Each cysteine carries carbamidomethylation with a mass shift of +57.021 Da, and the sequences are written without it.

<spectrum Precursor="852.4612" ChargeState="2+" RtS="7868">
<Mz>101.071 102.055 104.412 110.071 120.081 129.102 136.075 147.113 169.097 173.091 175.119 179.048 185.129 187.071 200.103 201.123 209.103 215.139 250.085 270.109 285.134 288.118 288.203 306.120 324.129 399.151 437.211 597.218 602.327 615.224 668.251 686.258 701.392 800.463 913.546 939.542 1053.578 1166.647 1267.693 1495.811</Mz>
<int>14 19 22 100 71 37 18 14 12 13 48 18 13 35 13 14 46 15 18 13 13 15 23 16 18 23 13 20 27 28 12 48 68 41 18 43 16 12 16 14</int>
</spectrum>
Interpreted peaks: {"immonium Q": 101.071, "immonium H": 110.071, "y1": 175.119, "b2": 209.103, "y2": 288.203, "b3-H2O": 306.120, "b3": 324.129, "b4": 437.211, "y9": 939.542, "y10": 1053.578, "y11": 1166.647, "y12": 1267.693, "y14": 1495.811}
Matches:
1. HADLTLNPAANQAVLR - 0.99
PTMs: none
Calculated monoisotopic mass: 1702.9115 Da
Precursor error: -2.1 ppm
Intensity explained: 37%
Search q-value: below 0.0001
Taxon: Bordetella bronchiseptica
Residues the ladder does not order: H1-A2, P8-V14

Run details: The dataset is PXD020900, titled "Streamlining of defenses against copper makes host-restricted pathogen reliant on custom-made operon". Organism of origin: Bordetella bronchiseptica. Conditions of this sample: material: cells; medium: Stainer-Scholte medium. Proteolysis was carried out with trypsin. Instrument | Q Exactive.